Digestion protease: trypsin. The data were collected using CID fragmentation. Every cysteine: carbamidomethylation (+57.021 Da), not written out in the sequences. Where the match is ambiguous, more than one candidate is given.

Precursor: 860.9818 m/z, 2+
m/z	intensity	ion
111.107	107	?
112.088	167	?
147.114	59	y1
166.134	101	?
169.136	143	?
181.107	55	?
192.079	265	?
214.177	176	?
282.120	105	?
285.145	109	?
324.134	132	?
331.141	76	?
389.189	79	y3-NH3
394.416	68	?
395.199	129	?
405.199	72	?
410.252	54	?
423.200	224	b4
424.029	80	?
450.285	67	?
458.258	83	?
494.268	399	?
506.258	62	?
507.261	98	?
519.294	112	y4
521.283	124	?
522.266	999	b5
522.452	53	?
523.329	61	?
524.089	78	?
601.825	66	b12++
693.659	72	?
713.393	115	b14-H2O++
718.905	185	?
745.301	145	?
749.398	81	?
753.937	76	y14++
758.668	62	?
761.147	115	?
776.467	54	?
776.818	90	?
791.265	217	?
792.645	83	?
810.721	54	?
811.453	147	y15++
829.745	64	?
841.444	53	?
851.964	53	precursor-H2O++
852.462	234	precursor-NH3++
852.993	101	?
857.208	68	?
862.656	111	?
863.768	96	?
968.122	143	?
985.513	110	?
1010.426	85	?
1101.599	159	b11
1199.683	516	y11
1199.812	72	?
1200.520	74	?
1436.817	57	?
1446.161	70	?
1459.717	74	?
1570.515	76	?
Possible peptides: {"VN[Deamidated]AHVPVNVVATIQMK": "low, 60%"}
Measured neutral mass: 1719.949 Da